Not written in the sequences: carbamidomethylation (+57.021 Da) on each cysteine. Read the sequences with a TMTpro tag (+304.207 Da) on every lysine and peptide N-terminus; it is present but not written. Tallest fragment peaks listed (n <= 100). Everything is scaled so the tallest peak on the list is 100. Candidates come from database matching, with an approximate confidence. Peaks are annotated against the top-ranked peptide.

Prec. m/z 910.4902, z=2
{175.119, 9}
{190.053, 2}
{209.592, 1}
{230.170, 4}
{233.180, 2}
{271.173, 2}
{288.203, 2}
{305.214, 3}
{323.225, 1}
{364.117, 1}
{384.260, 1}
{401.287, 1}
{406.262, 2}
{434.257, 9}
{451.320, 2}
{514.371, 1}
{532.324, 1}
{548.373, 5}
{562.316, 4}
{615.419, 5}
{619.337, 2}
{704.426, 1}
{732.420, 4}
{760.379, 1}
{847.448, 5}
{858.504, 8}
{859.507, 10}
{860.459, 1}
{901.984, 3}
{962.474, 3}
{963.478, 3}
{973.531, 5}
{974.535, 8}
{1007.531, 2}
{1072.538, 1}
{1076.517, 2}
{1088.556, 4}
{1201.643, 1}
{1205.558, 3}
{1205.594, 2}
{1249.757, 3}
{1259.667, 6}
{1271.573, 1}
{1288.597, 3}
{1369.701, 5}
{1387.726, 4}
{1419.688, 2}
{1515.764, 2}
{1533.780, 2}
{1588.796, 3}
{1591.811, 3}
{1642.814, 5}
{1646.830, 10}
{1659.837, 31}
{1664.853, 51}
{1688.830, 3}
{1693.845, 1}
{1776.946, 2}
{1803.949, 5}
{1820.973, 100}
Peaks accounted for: 175.119 [y1 +R], 288.203 [y2 +L], 401.287 [y3 +L], 514.371 [y4 +L], 615.419 [y5 +T], 858.504 [y7 +NE], 973.531 [y8 +D], 1088.556 [y9 +D], 1201.643 [y10 +I], 434.257 [b1 +E], 562.316 [b2 +Q], 619.337 [b3 +G], 732.420 [b4 +I], 847.448 [b5 +D], 962.474 [b6 +D], 1076.517 [b7 +N], 1205.558 [b8 +E], 1419.688 [b10 +TL], 271.173 [y2-NH3], 384.260 [y3-NH3], 1369.701 [y12-NH3], 1288.597 [b9-H2O], 406.262 [a1], 704.426 [a4], 901.984 [precursor-NH3++], 305.214 [cleaved tag], 963.478 [b6 isotope]
Assignment: EQGIDDNETLLLR (0.99)
Elemental formula: C71[13C]7H131N19[15N]2O28 | Mass error: +0.6 ppm | Explained intensity: 25% | Backbone bonds with an ion: 12 of 12 | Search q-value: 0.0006 | Protein's organism: Python bivittatus | Observed mass: 1818.966 Da | Order taken from the database: none

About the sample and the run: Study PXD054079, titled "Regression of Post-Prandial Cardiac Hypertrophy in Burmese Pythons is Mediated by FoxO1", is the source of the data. The origin of the sample is Python bivittatus. Experimental condition: material: heart ventricle tissue; mixed: pooled feeding timepoints (TMT multiplex). The protein sample was treated with trypsin for digestion. The measurements were made on Q Exactive HF-X. Fragment peaks have been charge-reduced to 1+ wherever their charge could be determined.